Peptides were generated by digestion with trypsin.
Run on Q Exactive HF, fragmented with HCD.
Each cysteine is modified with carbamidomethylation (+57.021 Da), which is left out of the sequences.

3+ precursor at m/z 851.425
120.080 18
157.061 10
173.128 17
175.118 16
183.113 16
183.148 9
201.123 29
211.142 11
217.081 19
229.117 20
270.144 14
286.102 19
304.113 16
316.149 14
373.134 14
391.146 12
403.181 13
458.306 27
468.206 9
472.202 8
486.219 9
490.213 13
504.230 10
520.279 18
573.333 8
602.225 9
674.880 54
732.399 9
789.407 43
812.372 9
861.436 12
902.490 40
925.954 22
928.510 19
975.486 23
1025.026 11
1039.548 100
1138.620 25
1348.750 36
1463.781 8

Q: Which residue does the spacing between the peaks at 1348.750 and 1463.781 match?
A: Between the peaks lies a gap of 115.031, matching aspartate (D), for which the residue mass is 115.027.

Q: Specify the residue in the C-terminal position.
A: Arginine [R].

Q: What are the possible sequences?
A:
- LSSSEVVEEEDPLVHLSEDVIAR, almost certain, 99%

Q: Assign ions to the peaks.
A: 173.128 (a(2)) | 175.118 (y(1)) | 183.113 (b(2)-H2O) | 183.148 (internal PL-CO) | 201.123 (b(2)) | 211.142 (internal PL) | 217.081 (internal SE) | 229.117 (internal EV) | 270.144 (b(3)-H2O) | 286.102 (internal SSE-H2O) | 304.113 (internal SSE) | 316.149 (internal SEV) | 391.146 (internal SSSE) | 403.181 (internal SSEV) | 458.306 (y(4)) | 486.219 (b(5)-H2O) | 504.230 (b(5)) | 520.279 (y(9)++) | 573.333 (y(5)) | 674.880 (y(12)++) | 732.399 (y(13)++) | 789.407 (y(7)) | 861.436 (y(15)++) | 902.490 (y(8)) | 925.954 (b(17)++) | 975.486 (y(17)++) | 1025.026 (y(18)++) | 1039.548 (y(9)) | 1138.620 (y(10)) | 1348.750 (y(12)) | 1463.781 (y(13))

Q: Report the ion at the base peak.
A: m/z 1039.548 = y(9); the last 9 residues (HLSEDVIAR), charge 1+.

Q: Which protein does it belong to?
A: E3 ubiquitin-protein ligase UBR2 (Ubr2, Q6WKZ8), residues 168 to 190.